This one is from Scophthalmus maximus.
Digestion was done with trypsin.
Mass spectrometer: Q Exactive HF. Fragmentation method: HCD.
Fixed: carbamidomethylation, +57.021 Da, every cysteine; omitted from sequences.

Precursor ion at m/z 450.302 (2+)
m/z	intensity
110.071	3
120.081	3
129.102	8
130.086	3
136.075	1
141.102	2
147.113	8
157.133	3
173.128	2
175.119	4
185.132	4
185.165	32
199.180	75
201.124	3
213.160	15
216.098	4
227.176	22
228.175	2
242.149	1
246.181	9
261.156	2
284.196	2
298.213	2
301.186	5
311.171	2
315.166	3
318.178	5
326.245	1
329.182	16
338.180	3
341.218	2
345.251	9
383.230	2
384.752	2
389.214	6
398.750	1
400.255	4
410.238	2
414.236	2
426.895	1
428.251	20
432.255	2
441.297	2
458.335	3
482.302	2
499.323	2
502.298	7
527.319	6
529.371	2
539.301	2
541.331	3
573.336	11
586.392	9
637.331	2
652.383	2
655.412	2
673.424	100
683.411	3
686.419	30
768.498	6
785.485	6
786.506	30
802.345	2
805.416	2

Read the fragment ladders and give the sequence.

The precursor has m/z 450.302 and charge 2+, which gives a neutral mass of 898.589 Da.

The y ladder begins at 19.018 (water plus a proton) and is read from the C-terminus:
y1 147.113: +128.095 = K
y2 246.181: +99.068 = V
y3 345.251: +99.070 = V
y4 458.335: +113.084 = L/I
y5 529.371: +71.036 = A
y6 586.392: +57.021 = G
y7 673.424: +87.032 = S
y8 786.506: +113.082 = L/I
Whole peptide (MH+) minus the last y ion: 113.09 = L/I

ILSGAIVVK matches; calculated mass 898.585 Da. Note that the steps do not separate L from I.

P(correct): 99%
Peak annotations: 129.102: y1-H2O, 130.086: y1-NH3, 147.113: y1, 173.128: int(LS-CO), 185.165: int(IV-CO), 199.180: a2, 201.124: int(LS), 213.160: int(IV), 216.098: int(SGA), 227.176: b2, 242.149: int(GAI), 246.181: y2, 284.196: int(AIV), 329.182: int(LSGA), 341.218: int(GAIV), 345.251: y3, 384.752: y8-H2O^2, 441.297: prec-H2O^2, 458.335: y4, 529.371: y5, 586.392: y6, 655.412: y7-H2O, 673.424: y7, 768.498: y8-H2O, 786.506: y8